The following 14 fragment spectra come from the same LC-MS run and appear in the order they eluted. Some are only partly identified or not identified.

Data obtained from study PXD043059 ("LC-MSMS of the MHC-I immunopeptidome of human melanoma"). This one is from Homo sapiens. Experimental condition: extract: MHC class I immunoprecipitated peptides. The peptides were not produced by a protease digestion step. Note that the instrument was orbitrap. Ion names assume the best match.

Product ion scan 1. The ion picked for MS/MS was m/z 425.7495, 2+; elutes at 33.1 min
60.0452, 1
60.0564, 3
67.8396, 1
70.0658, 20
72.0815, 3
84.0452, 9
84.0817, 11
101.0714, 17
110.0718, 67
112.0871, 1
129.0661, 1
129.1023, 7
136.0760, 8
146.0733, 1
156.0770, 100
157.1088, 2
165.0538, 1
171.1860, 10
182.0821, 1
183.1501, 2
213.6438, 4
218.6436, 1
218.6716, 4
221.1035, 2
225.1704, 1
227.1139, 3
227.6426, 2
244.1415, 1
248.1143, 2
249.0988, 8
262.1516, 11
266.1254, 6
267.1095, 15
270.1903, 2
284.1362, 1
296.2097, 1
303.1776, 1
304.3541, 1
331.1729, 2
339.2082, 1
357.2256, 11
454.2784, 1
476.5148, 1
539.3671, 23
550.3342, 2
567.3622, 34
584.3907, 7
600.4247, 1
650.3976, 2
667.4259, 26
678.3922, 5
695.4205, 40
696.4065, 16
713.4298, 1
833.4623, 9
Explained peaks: y1 156.0770, y2 284.1362, b4 454.2784, b4++ 227.6426, b5 567.3622, b6 695.4205, y2-H2O 266.1254, y2-NH3 267.1095, b5-NH3 550.3342, b6-NH3 678.3922, b6-H2O++ 339.2082, a5 539.3671, a6 667.4259, imm. P 70.0658, imm. V 72.0815, imm. Q-NH3 84.0452, imm. Q 101.0714, imm. H 110.0718, imm. R-NH3 112.0871
Top hit: TPRVLQH (50%); RTVPLAGH (10%)
Another sequence also explains some of the peaks.

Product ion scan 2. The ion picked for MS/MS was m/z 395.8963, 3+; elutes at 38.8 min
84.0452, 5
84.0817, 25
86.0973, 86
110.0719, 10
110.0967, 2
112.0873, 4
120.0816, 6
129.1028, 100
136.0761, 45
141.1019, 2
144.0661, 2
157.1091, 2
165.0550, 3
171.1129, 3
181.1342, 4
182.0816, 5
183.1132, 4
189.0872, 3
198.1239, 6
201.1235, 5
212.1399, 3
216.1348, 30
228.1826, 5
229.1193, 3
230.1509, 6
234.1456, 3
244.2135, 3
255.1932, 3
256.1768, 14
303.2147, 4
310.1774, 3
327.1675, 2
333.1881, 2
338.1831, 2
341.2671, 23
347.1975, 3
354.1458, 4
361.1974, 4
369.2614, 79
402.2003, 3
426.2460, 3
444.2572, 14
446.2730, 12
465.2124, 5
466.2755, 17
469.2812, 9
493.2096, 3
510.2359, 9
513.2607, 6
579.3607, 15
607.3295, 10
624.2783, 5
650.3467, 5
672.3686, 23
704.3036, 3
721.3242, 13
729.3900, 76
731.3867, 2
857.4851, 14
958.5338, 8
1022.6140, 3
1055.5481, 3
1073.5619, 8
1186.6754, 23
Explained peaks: y1 182.0816, y2 338.1831, y3 466.2755, y4 579.3607, b4 444.2572, b4-H2O 426.2460, imm. K-NH3 84.0817, imm. L/I 86.0973, imm. R-NH3 112.0873, imm. Y 136.0761
Top hit: RLSSYIKRY (95%)
Matched intensity: 27%

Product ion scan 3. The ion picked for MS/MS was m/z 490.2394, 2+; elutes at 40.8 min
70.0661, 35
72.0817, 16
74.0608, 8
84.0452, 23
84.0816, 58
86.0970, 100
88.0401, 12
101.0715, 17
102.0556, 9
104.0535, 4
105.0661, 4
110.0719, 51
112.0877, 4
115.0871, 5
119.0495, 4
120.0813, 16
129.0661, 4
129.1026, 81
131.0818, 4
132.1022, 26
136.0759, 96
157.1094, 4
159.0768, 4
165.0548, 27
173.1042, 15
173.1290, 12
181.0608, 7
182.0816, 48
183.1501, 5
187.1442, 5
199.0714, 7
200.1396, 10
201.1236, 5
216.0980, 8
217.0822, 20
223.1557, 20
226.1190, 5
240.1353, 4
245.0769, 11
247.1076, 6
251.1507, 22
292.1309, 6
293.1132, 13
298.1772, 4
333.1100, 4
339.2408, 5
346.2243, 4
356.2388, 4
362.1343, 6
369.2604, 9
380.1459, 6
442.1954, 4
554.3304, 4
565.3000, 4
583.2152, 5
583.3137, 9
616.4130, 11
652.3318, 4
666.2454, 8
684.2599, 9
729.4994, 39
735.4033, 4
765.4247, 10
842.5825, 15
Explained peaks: y1 182.0816, y6 735.4033, b2 245.0769, b5 583.3137, y2-H2O 292.1309, y2-NH3 293.1132, y3-NH3 380.1459, b5-H2O 565.3000, b6-H2O 652.3318, a1 88.0401, a2 217.0822, PIS internal 298.1772, KPI internal 339.2408, imm. P 70.0661, imm. E-H2O 84.0452, imm. K-NH3 84.0816, imm. L/I 86.0970, imm. Q 101.0715, imm. E 102.0556, imm. Y 136.0759
Top hit: DEKPISQY (55%)

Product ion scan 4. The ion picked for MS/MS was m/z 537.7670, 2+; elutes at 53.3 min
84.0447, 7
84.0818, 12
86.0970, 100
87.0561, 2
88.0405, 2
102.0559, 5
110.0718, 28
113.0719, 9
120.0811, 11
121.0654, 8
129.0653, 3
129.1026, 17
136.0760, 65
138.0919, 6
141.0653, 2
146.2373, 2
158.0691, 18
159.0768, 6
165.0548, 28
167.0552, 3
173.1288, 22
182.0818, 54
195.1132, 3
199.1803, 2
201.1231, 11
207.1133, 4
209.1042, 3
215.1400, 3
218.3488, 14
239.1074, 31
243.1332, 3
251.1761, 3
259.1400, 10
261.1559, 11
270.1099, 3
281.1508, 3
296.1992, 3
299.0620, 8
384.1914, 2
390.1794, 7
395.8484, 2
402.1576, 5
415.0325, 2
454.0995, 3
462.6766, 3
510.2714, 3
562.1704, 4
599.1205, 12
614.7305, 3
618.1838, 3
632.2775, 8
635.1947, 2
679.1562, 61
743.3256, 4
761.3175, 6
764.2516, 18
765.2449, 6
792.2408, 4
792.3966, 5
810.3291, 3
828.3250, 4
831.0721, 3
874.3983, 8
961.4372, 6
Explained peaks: y1 182.0818, y3 390.1794, y6 632.2775, y7 761.3175, y8 874.3983, y9 961.4372, b2 201.1231, b3-H2O 296.1992, a2 173.1288, GA internal 129.0653, AH internal 209.1042, LE-CO internal 215.1400, LE internal 243.1332, imm. E-H2O 84.0447, imm. L/I 86.0970, imm. N 87.0561, imm. E 102.0559, imm. H 110.0718, imm. Y 136.0760
Top hit: LSLENGAHAY (90%)
Matched intensity: 48%

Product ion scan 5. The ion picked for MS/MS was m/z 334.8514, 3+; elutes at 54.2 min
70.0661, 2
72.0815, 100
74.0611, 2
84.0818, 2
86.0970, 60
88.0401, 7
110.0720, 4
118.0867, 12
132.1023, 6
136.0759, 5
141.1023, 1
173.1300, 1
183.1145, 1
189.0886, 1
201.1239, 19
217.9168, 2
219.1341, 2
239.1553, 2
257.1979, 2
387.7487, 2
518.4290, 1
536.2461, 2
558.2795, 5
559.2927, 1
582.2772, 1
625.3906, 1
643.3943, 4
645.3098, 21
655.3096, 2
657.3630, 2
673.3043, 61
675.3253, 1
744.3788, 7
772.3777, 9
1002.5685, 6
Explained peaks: y1 118.0867, b5 558.2795, b6 673.3043, b7 772.3777, a2 201.1239, a6 645.3098, a7 744.3788, imm. V 72.0815, imm. T 74.0611, imm. L/I 86.0970, imm. D 88.0401
Top hit: VETVEDVIV (40%); VTEVEDVIV (5%)
The order of two neighbouring residues is in doubt.

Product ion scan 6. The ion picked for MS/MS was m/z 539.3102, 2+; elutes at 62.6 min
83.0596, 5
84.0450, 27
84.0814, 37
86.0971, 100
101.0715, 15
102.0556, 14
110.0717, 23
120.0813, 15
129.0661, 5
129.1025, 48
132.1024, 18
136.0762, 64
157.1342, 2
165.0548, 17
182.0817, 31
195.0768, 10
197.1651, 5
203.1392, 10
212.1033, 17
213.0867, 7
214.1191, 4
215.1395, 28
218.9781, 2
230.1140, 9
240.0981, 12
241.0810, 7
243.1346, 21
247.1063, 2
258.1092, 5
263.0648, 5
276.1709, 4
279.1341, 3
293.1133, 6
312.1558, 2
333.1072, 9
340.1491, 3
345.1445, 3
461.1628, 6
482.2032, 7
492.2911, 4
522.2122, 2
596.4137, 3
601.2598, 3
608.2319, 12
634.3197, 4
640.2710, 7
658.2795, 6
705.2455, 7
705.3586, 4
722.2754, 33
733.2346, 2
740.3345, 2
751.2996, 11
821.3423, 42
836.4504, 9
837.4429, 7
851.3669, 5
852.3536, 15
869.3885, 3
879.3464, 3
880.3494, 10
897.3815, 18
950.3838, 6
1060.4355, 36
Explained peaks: none made
Top hit: no reliable match

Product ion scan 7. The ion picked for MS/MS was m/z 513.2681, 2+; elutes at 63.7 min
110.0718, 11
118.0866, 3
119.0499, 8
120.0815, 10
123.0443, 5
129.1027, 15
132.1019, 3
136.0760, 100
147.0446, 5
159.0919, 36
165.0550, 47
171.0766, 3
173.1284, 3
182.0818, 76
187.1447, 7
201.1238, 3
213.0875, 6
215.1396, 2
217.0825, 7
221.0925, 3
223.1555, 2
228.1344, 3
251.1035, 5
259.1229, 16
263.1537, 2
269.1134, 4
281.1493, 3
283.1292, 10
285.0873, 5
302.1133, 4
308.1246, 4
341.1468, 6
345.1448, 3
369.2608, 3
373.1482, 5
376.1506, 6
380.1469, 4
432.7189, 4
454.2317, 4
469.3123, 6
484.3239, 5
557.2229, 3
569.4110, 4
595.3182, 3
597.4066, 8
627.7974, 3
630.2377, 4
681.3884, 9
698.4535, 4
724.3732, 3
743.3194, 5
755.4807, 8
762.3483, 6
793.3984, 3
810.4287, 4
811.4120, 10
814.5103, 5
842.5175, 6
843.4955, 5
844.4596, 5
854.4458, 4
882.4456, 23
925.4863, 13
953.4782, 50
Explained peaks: y1 182.0818, y2 345.1448, y4 557.2229, b4 469.3123, b6 681.3884, b7 844.4596, PDY internal 376.1506, imm. Y 136.0760
Top hit: KIQVPDYY (20%); KLNLPDYY (10%)
Another sequence also explains some of the peaks.

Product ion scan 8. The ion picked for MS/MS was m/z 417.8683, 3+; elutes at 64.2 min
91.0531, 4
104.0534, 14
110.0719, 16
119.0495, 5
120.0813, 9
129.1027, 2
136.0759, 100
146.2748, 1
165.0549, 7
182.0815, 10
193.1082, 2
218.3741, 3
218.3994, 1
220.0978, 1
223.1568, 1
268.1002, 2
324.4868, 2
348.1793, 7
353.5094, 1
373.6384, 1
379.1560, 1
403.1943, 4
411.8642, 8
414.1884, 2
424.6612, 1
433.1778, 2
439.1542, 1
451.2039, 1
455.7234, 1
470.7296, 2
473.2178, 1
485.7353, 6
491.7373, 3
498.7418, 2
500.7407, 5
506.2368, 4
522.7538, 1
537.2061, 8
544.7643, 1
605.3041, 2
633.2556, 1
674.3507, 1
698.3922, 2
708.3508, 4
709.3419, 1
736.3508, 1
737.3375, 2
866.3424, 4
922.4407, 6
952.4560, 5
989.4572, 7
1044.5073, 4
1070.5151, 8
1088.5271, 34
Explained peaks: none made
Top hit: no reliable match

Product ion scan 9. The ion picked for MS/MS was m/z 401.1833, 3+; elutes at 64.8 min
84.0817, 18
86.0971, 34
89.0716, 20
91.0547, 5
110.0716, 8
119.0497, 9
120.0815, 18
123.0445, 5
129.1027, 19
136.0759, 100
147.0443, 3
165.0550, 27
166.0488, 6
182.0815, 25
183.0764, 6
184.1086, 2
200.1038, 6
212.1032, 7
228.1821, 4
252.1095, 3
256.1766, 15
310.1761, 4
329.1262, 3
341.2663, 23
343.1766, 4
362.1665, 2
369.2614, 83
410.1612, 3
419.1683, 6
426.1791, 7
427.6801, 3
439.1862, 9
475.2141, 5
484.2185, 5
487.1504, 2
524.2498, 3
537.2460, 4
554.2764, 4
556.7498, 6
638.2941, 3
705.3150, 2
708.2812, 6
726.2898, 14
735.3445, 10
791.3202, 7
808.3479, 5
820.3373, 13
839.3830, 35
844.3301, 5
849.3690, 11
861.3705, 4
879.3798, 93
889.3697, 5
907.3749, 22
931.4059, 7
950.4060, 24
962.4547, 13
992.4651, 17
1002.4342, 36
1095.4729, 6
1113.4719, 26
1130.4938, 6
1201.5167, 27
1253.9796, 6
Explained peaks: none made
Top hit: unassigned

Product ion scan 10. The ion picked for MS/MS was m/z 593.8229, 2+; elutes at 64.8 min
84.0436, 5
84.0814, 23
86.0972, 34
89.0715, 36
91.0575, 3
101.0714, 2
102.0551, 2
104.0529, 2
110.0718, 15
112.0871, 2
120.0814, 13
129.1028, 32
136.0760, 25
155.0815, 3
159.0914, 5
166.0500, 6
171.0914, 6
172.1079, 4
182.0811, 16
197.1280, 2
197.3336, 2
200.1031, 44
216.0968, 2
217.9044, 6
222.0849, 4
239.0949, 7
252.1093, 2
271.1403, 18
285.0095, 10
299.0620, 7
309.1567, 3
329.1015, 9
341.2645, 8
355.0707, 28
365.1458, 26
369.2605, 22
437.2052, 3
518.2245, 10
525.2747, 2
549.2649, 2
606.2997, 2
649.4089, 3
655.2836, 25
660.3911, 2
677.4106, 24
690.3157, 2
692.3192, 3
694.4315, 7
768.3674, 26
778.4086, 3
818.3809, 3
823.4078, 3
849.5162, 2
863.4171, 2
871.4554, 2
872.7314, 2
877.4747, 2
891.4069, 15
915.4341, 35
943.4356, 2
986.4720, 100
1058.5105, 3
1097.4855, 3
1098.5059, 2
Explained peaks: none made
Top hit: unassigned

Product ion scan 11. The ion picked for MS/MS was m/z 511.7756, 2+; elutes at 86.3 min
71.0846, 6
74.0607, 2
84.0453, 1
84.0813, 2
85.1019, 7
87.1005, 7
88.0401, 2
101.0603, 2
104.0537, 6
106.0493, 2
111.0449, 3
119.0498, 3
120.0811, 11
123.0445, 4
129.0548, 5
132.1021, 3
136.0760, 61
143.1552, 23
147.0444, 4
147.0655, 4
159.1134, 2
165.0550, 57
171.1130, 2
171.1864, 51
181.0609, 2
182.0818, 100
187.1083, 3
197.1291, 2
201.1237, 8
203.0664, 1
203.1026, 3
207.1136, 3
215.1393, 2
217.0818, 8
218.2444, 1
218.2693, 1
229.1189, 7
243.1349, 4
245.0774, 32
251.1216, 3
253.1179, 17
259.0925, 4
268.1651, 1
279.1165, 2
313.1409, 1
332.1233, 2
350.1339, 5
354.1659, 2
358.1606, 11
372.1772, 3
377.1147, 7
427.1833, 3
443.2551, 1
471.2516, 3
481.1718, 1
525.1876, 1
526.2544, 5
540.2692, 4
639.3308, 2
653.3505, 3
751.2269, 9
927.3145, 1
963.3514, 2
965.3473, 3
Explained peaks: y1 182.0818, y2 253.1179, b2 229.1189, b3 358.1606, b4 471.2516, b6-H2O 653.3505, a2 201.1237, EEI-H2O internal 354.1659, EEI internal 372.1772, imm. E-H2O 84.0453, imm. Y 136.0760
Top hit: VEEILSVAY (80%)

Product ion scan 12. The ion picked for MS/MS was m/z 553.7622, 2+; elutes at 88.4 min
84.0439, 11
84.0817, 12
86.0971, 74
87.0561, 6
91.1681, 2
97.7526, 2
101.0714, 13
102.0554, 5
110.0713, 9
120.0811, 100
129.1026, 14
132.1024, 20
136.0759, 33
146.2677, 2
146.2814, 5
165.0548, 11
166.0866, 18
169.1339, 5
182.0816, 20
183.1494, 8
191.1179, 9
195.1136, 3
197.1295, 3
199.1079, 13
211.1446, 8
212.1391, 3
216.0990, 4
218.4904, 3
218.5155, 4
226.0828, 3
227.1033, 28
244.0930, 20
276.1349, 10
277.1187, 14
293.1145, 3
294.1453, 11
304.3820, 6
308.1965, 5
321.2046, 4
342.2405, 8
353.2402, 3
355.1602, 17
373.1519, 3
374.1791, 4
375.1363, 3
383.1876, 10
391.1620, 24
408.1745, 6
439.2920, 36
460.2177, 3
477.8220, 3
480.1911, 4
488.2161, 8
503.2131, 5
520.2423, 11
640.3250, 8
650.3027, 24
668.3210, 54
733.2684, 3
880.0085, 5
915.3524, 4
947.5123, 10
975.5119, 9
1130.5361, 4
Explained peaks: y1 166.0866, y2 294.1453, y4 520.2423, b2 244.0930, b3 391.1620, b4 488.2161, y2-H2O 276.1349, y2-NH3 277.1187, y4-NH3 503.2131, b2-H2O 226.0828, b3-H2O 373.1519, a1 87.0561, a2 216.0990, a4 460.2177, PEQ internal 355.1602, imm. E-H2O 84.0439, imm. Q 101.0714, imm. E 102.0554, imm. F 120.0811
Top hit: NEFPVPEQF (98%)
Matched intensity: 36%

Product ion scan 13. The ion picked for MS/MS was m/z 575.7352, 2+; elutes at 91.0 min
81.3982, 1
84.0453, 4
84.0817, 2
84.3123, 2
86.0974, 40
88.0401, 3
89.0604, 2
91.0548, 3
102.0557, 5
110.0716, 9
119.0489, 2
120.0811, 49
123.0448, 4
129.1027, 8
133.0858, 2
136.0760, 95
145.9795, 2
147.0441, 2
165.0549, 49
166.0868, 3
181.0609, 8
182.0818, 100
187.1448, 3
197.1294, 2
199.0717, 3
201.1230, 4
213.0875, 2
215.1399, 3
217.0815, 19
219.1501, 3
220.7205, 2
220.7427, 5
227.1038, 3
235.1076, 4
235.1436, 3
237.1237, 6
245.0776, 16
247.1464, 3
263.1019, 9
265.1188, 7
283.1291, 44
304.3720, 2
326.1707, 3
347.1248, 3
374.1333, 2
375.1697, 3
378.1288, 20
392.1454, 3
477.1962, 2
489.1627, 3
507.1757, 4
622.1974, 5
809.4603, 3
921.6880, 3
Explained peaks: y1 182.0818, y2 283.1291, b2 245.0776, b3 392.1454, b4 507.1757, b5 622.1974, y2-H2O 265.1188, b3-H2O 374.1333, b4-H2O 489.1627, a1 88.0401, a2 217.0815, VT internal 201.1230, FV-CO internal 219.1501, FD-CO internal 235.1076, FV internal 247.1464, FD internal 263.1019, FDD internal 378.1288, DDFV internal 477.1962, imm. E-H2O 84.0453, imm. E 102.0557, imm. F 120.0811, imm. Y 136.0760
Top hit: DEFDDFVTY (95%)
Matched intensity: 69%

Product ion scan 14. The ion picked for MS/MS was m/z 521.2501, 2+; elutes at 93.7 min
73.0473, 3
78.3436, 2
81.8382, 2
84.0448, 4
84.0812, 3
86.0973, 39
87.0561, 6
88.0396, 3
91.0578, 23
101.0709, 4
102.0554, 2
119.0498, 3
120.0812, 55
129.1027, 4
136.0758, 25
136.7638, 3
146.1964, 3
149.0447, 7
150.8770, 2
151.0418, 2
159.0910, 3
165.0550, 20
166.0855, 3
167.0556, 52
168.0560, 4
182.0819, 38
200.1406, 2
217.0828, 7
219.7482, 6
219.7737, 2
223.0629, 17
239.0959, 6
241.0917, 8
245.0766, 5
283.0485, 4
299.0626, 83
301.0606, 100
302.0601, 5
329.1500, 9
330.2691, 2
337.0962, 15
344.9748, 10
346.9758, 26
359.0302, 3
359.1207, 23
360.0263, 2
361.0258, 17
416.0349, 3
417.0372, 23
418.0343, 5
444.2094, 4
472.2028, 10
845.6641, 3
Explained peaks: y1 182.0819, y2 329.1500, b2 245.0766, b3 359.1207, b4 472.2028, a1 88.0396, a2 217.0828, a4 444.2094, imm. E-H2O 84.0448, imm. L/I 86.0973, imm. N 87.0561, imm. Q 101.0709, imm. E 102.0554, imm. F 120.0812, imm. Y 136.0758
Top hit: DENLIQFY (75%)